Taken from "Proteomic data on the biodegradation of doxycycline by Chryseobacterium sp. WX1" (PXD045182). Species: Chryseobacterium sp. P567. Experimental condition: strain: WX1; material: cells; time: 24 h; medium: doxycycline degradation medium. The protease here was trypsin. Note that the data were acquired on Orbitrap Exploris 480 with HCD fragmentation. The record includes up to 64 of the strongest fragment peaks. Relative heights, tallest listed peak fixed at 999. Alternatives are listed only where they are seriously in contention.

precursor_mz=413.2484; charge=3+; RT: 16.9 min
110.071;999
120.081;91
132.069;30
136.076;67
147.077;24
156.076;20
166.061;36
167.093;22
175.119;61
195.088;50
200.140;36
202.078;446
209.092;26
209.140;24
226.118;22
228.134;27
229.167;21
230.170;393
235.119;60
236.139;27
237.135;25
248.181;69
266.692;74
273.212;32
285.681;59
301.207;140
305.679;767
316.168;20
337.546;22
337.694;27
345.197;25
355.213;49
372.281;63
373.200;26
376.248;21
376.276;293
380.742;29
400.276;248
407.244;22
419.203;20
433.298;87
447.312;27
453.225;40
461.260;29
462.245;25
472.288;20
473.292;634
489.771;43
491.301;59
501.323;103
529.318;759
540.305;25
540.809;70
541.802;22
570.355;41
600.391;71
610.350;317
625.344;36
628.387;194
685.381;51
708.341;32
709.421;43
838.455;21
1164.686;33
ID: (tmt)-AVEVHD(-h2o)K(tmt) (90%)
Matched intensity: 71%
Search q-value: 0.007
Residues the ladder does not order: none
Ions assigned:
110.071;999 (immonium H)
120.081;91 (?)
132.069;30 (?)
136.076;67 (?)
147.077;24 (?)
156.076;20 (?)
166.061;36 (?)
167.093;22 (?)
175.119;61 (?)
195.088;50 (?)
200.140;36 (?)
202.078;446 (?)
209.092;26 (?)
209.140;24 (VH-CO internal)
226.118;22 (?)
228.134;27 (?)
229.167;21 (?)
230.170;393 (intact tag)
235.119;60 (?)
236.139;27 (?)
237.135;25 (VH internal)
248.181;69 (?)
266.692;74 (?)
273.212;32 (a1)
285.681;59 (?)
301.207;140 (b1)
305.679;767 (y3²⁺)
316.168;20 (?)
337.546;22 (?)
337.694;27 (?)
345.197;25 (?)
355.213;49 (y4²⁺)
372.281;63 (a2)
373.200;26 (?)
376.248;21 (?)
376.276;293 (y1)
380.742;29 (?)
400.276;248 (b2)
407.244;22 (precursor-H2O³⁺)
419.203;20 (?)
433.298;87 (?)
447.312;27 (?)
453.225;40 (?)
461.260;29 (?)
462.245;25 (?)
472.288;20 (?)
473.292;634 (y2)
489.771;43 (?)
491.301;59 (?)
501.323;103 (a3)
529.318;759 (b3)
540.305;25 (?)
540.809;70 (?)
541.802;22 (?)
570.355;41 (?)
600.391;71 (a4)
610.350;317 (y3)
625.344;36 (?)
628.387;194 (b4)
685.381;51 (?)
708.341;32 (?)
709.421;43 (y4)
838.455;21 (y5)
1164.686;33 (?)